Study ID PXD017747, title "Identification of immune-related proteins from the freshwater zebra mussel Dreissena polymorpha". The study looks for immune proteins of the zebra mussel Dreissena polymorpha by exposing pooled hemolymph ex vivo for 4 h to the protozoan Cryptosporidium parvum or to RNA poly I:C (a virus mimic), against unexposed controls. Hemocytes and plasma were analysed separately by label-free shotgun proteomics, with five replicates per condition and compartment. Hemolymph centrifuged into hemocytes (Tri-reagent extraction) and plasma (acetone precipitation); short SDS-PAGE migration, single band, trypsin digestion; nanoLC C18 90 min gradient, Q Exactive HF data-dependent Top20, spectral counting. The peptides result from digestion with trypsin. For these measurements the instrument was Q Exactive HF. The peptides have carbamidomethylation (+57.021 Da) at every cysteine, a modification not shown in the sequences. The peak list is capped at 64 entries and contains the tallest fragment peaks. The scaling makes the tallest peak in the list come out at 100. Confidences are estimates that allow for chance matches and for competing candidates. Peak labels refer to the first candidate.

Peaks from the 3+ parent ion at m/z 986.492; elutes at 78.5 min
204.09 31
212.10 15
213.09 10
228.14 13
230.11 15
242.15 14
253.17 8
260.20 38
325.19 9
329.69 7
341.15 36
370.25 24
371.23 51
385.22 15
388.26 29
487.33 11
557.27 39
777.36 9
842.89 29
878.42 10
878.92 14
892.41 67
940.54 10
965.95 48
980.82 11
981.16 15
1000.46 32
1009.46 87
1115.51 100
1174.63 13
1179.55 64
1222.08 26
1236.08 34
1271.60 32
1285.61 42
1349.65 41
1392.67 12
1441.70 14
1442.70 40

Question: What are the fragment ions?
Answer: b18²⁺ (1115.51), b16²⁺ (1009.46), b14²⁺ (892.41), b19²⁺ (1179.55), y3-NH3 (371.23), b15²⁺ (965.95), b21²⁺ (1285.61), b22²⁺ (1349.65), b5 (557.27), y2 (260.20), int(PDQ) (341.15), b20²⁺ (1236.08), b16-H2O²⁺ (1000.46), b13²⁺ (842.89), y3 (388.26), y3-H2O (370.25), b3 (385.22), int(QL) (242.15), y10 (1174.63), int(VQ) (228.14), y4 (487.33), precursor-NH3³⁺ (980.82), y8 (940.54), int(PD) (213.09), b12²⁺ (777.36), b2-NH3 (253.17)

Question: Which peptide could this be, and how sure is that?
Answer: LRDGDRFWYENTMVFSPDQLVQLK
Reliability: firm

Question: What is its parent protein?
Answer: Peroxidasin (DPMN_039541, A0A9D4CW58), residues 789 to 812.